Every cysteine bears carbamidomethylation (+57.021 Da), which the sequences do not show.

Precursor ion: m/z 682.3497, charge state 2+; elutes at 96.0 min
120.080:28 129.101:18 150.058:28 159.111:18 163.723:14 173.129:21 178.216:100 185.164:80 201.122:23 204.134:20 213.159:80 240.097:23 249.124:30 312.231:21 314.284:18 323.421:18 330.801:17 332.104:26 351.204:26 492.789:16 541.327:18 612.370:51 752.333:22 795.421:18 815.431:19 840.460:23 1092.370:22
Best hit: VIVTGAAPMSTSVM [99%]
Matched intensity: 50%; Bonds covered: 7 of 13; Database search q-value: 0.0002; Protein: Long-chain-fatty-acid--CoA ligase 5 (ACSL5, Q9ULC5); Position in protein: 415-428; Taxon: Homo sapiens; Specificity: one end was not made by the enzyme; Stretches of unproven order: V1-I2, T4-A6, P8-M9, S10-S12
Labelled peaks:
mz,ion
185.164,a2+
213.159,b2+
612.370,b7+
249.124,y2+
150.058,y1+
201.122,int. VT
840.460,b9+
752.333,y7+
312.231,b3+
173.129,int. VT-CO
541.327,b6+

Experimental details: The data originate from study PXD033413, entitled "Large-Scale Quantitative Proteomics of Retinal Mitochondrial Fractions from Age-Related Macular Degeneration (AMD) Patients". The sample derives from Homo sapiens. Experimental condition: material: retinal pigment epithelium, organelle-enriched fraction; clinical group: early AMD (Minnesota Grading System stage 2). Enzymatic digestion was performed using trypsin. Spectrometer: Orbitrap Fusion Lumos.